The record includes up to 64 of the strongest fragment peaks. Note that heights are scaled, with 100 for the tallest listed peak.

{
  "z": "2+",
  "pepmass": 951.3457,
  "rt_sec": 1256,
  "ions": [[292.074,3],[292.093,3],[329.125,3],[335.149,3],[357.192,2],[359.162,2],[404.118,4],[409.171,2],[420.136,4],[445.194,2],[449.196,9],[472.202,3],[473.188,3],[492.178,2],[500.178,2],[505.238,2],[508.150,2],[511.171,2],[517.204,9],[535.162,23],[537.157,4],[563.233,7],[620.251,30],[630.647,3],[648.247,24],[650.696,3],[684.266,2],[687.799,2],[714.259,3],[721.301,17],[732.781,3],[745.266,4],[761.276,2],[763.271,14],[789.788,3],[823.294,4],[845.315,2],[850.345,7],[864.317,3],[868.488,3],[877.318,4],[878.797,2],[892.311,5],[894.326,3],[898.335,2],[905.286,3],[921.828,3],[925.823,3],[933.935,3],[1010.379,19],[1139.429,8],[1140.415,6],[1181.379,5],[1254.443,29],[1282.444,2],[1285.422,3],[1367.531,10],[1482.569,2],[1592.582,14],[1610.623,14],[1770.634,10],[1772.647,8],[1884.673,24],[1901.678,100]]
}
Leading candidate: MC[Carbamidomethyl]QDIDEC[Carbamidomethyl]ETGNNC[Carbamidomethyl]R - 0.99
PTMs: carbamidomethylation on C2, carbamidomethylation on C8 and carbamidomethylation on C14 | Formula: C69H112N24O31S4 | Monoisotopic mass: 1900.6808 Da | Precursor mass error: -2.1 ppm | Intensity explained: 77% | Cleavages seen: 13 of 14 | Observed mass: 1900.677 Da | Order not shown by the fragments: C14-R15
Peak assignments: y2 at 335.149 | y3 at 449.196 | y4 at 563.233 | y5 at 620.251 | y6 at 721.301 | y7 at 850.345 | y8 at 1010.379 | y9 at 1139.429 | y10 at 1254.443 | y11 at 1367.531 | y11²⁺ at 684.266 | y12 at 1482.569 | y13 at 1610.623 | y14 at 1770.634 | b2 at 292.074 | b3 at 420.136 | b4 at 535.162 | b5 at 648.247 | b6 at 763.271 | b7 at 892.311 | b9 at 1181.379 | b10 at 1282.444 | y12-H2O²⁺ at 732.781 | y13-H2O at 1592.582 | y14-NH3²⁺ at 877.318 | b6-H2O at 745.266 | a7 at 864.317 | parent at 1901.678 | internal-QDID at 472.202 | internal-DIDE at 473.188 | internal-C[Carbamidomethyl]QDI at 517.204

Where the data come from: The protease used was trypsin. Acquired on timsTOF Pro.